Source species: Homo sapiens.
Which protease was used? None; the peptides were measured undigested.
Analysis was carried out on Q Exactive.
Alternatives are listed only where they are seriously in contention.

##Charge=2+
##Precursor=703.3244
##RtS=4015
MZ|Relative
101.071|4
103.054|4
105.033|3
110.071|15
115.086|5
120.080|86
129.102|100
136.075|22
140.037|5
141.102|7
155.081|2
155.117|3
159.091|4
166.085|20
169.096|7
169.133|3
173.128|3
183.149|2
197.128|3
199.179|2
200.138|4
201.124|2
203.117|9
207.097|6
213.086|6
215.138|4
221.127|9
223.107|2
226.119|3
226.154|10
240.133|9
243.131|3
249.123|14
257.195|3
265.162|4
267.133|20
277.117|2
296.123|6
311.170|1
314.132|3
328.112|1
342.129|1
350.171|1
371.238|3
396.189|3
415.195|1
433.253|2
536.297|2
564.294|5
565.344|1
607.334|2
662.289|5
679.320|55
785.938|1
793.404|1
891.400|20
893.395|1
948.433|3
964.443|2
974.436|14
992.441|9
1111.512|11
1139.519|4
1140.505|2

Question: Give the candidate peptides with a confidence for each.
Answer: RYLMDPDTFTF
Probability correct: 99%

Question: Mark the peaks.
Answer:
mz,ion
120.080,immonium F
136.075,immonium Y
166.085,y1
213.086,internal-DP
249.123,y2-H2O
267.133,y2
296.123,internal-PDT-H2O
314.132,internal-PDT
328.112,internal-DPD
350.171,internal-TFT
396.189,y3-H2O
433.253,b3
536.297,a4
564.294,b4
662.289,b5-NH3
679.320,b5
891.400,b7
974.436,b8-H2O
992.441,b8
1111.512,a9
1139.519,b9

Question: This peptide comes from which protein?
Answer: DNA dC->dU-editing enzyme APOBEC-3B (APOBEC3B, Q9UH17), residues 190 to 200.

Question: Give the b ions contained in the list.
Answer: b3, b4, b5, b7, b8 and b9.